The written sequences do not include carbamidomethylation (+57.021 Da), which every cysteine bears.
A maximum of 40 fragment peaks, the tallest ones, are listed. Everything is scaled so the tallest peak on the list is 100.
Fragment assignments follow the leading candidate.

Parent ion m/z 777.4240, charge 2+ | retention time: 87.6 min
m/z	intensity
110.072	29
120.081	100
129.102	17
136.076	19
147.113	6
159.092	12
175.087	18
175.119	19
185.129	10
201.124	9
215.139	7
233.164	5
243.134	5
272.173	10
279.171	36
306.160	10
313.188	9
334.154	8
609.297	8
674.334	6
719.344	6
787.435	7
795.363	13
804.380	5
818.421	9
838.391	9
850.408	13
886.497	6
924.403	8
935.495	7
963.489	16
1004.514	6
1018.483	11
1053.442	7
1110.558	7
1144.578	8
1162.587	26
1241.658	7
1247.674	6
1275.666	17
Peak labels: 110.072 -> immonium H, 120.081 -> immonium F, 185.129 -> b2, 201.124 -> int VT, 279.171 -> y2, 313.188 -> b3, 719.344 -> b7, 818.421 -> b8, 1004.514 -> b10, 1144.578 -> y11, 1162.587 -> b12, 1241.658 -> y12, 1247.674 -> a13, 1275.666 -> b13
Interpretation: IAQPGDHVSVTGIFL
How sure: confident, 99%
Molecular formula: C71H112N18O21
Monoisotopic mass: 1552.8249 Da
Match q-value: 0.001
From protein: DNA replication licensing factor MCM7 (MCM7, P33993)
Protein positions: 264-278
Measured neutral mass: 1552.833 Da

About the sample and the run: Taxonomy: Homo sapiens. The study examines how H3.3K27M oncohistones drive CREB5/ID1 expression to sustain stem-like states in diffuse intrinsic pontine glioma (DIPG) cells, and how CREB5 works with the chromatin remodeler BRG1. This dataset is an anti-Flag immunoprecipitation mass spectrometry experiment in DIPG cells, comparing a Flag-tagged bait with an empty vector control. Experimental condition: material: cells; extract: anti-Flag immunoprecipitation. Cleavage enzyme: trypsin. Instrument and fragmentation method: Q Exactive HF, HCD.